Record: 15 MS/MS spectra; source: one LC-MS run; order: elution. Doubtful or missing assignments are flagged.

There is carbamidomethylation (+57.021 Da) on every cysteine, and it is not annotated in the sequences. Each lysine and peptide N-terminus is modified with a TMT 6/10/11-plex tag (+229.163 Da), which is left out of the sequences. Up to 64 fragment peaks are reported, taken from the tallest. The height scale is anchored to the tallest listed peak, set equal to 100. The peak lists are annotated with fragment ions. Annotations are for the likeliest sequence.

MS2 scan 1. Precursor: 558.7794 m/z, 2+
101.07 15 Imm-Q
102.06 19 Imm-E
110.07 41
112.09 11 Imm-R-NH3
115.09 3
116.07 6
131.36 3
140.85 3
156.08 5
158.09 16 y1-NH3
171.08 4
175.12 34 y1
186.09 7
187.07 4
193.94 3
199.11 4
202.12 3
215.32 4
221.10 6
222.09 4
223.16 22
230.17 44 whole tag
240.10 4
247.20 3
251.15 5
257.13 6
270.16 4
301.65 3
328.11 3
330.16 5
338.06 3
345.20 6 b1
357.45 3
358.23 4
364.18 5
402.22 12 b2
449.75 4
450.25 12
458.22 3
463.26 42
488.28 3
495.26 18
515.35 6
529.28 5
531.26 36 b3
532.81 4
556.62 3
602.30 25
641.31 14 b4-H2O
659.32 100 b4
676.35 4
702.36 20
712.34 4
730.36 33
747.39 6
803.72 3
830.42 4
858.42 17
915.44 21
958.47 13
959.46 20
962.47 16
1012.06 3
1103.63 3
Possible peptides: {"DGEQGEPR": 0.30}

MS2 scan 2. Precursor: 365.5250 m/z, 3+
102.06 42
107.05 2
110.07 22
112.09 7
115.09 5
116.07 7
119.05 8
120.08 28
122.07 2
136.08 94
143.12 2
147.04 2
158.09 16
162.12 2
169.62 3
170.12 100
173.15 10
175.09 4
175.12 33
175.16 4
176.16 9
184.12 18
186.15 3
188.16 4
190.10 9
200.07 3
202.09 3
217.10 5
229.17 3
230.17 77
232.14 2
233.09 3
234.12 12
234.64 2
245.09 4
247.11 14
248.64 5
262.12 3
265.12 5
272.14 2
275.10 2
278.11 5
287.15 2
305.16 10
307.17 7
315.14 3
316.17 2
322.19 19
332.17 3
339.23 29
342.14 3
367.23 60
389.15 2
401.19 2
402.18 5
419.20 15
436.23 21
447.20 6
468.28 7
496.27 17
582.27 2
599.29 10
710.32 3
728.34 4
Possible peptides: none found

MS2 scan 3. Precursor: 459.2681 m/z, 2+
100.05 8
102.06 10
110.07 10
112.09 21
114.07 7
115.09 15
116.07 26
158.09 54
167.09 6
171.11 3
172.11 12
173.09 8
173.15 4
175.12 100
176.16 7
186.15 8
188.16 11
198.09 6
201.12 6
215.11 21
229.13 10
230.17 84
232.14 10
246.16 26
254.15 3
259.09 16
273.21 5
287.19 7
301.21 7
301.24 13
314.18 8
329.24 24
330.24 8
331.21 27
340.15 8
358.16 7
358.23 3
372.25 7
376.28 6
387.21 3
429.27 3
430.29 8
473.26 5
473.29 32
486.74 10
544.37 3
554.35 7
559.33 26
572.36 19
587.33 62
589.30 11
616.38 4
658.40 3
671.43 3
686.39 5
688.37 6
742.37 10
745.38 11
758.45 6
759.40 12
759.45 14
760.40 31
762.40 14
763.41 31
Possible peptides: no reliable match

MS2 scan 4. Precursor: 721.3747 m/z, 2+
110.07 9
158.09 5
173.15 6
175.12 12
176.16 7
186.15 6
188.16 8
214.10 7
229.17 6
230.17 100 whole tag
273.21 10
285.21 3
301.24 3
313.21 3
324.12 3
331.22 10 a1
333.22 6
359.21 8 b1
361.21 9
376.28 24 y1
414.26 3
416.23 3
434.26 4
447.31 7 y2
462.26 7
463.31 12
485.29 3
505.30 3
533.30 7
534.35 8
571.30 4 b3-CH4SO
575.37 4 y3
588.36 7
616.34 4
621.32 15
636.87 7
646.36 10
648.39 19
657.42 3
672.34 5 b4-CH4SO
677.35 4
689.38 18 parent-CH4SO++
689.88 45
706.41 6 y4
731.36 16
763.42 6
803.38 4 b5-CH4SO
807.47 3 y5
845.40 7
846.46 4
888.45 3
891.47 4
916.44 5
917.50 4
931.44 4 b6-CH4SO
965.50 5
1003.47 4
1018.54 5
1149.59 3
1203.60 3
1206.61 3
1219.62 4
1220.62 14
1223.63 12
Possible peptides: {"EM(ox)ETMQAK": 0.80}
Likely interfering peptide: M(ox)TAMDNASK [z=2] - 463.31 -> y2, 534.35 -> y3, 648.39 -> y4, 763.42 -> y5, 965.50 -> y7

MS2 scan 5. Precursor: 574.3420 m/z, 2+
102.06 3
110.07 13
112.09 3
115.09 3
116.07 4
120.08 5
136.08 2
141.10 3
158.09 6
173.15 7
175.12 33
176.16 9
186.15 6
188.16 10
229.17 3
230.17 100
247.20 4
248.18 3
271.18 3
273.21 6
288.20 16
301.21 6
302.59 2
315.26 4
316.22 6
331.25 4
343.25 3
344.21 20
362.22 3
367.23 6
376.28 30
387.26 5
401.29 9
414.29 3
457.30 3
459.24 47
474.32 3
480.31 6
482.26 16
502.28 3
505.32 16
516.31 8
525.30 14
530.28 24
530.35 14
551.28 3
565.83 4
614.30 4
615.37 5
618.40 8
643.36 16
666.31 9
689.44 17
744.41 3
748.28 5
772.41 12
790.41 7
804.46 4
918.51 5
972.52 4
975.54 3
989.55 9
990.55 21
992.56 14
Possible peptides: not identified

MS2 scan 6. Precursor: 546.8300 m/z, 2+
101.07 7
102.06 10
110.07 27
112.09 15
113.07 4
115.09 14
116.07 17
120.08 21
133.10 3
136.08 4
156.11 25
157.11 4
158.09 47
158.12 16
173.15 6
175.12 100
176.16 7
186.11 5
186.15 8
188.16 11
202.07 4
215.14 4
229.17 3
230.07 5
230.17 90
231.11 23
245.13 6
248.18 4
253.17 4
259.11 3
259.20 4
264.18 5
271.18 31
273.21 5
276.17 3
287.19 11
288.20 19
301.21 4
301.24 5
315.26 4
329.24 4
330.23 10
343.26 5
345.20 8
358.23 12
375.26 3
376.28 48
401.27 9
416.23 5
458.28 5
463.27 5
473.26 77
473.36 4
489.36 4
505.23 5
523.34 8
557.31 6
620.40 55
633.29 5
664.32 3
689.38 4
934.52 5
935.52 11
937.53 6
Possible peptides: not identified

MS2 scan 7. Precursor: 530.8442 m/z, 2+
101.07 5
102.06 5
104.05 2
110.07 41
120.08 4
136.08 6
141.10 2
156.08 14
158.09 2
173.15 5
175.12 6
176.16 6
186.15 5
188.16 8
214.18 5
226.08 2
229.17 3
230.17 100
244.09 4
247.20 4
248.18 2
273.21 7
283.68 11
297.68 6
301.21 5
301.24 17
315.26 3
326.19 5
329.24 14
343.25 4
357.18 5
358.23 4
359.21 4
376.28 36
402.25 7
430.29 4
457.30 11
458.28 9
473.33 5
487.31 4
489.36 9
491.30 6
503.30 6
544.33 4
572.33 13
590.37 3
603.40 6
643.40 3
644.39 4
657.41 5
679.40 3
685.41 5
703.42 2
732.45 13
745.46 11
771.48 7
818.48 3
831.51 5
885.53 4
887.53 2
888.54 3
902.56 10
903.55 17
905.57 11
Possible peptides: no confident match

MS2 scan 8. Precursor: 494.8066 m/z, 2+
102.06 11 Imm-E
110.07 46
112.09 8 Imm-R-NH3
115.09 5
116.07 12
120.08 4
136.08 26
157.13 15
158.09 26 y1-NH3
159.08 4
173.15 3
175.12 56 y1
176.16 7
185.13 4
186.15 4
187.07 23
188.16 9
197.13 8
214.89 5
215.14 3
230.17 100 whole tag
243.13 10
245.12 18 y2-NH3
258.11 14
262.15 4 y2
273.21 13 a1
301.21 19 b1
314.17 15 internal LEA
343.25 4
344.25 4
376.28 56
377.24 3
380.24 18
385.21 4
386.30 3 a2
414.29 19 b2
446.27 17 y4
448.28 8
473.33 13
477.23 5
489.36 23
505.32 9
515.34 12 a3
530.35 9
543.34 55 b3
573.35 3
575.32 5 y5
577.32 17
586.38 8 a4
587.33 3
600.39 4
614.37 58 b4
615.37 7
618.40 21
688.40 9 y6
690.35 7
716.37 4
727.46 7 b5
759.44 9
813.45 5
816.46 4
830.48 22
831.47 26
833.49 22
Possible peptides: {"ALEAISR": 0.90}
Modifications: only the fixed ones | Molecular formula: C40[13C]4H78N11[15N]O13

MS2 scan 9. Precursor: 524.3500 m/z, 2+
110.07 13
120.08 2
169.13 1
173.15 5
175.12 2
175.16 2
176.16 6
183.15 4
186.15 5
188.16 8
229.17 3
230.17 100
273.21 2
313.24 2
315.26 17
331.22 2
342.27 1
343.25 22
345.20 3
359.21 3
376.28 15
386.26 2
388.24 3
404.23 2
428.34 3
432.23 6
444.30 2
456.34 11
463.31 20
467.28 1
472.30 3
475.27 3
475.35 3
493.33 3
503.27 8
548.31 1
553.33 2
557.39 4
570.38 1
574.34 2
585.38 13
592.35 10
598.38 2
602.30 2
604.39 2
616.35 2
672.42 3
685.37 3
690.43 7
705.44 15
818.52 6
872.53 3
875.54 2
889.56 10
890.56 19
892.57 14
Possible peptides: none found

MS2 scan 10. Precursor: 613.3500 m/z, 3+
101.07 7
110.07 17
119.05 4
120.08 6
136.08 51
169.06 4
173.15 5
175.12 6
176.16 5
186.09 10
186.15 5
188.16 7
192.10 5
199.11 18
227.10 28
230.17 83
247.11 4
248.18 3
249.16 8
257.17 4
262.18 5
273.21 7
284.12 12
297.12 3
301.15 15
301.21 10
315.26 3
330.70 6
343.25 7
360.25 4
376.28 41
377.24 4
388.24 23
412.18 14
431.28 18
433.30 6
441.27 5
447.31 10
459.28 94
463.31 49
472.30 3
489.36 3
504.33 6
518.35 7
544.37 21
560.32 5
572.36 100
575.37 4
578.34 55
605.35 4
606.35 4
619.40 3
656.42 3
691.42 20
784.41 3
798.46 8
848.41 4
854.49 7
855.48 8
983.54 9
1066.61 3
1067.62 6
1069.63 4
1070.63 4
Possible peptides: unidentified

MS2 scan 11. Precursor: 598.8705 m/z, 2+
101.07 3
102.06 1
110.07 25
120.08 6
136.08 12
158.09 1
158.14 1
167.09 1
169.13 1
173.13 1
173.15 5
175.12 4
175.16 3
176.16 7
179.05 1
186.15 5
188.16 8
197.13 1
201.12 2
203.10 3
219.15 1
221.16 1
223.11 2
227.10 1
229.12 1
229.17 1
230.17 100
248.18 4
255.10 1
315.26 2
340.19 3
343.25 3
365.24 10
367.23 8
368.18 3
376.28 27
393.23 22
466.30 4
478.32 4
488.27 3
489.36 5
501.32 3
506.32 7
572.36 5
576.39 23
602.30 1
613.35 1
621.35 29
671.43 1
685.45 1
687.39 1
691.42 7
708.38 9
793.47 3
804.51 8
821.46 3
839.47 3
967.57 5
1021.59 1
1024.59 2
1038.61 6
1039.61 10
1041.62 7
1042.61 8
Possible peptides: no reliable match

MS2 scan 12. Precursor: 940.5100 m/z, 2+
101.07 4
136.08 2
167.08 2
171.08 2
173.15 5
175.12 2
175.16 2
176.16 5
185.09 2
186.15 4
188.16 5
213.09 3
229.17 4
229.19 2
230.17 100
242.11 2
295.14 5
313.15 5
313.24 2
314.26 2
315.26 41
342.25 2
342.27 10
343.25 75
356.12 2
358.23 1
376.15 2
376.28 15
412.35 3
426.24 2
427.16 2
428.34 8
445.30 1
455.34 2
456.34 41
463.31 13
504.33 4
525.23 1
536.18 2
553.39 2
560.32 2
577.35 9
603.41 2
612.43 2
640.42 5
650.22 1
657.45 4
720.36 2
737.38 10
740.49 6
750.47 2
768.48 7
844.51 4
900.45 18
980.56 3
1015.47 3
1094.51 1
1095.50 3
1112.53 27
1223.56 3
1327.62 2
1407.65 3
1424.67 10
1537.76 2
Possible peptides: unknown

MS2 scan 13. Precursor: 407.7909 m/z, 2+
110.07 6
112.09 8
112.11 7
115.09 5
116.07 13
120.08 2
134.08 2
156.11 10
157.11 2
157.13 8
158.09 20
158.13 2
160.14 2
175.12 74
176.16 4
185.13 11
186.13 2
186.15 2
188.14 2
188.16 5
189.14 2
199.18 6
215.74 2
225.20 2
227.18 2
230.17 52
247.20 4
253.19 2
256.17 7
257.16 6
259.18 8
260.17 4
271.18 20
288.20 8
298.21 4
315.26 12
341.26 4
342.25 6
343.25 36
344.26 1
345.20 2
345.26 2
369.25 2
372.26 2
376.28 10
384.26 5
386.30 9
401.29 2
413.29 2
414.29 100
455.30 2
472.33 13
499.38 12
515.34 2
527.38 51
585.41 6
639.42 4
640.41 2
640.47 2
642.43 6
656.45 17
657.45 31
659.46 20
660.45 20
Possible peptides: none found

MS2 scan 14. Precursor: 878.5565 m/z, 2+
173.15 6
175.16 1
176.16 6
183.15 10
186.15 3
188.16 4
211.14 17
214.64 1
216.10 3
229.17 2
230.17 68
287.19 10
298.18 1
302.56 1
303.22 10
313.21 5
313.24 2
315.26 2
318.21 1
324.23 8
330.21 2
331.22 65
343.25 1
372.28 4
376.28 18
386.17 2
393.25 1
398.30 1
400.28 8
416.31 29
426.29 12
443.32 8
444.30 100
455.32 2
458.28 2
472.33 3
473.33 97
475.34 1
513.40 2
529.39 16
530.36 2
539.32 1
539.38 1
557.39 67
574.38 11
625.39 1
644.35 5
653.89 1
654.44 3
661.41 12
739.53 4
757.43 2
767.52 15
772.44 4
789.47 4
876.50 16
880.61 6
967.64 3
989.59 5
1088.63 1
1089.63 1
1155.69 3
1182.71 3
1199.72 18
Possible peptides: unidentified

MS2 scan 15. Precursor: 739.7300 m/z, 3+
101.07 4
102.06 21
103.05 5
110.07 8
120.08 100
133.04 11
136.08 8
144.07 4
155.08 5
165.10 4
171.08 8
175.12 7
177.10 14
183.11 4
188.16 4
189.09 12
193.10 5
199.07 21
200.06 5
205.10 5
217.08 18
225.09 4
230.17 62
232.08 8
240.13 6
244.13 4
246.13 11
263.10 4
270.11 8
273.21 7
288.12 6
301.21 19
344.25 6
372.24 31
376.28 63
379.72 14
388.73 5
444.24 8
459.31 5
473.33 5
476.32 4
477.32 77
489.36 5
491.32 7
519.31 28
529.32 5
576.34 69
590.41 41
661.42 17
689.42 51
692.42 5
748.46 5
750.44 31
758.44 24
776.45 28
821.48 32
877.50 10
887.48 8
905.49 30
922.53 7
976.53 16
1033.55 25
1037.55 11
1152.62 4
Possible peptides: unknown

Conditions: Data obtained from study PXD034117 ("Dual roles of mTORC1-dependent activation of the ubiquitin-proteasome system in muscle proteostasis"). Sample origin: Mus musculus. Sample conditions: material: skeletal muscle. Digested with trypsin. Note that the instrument was Q Exactive HF.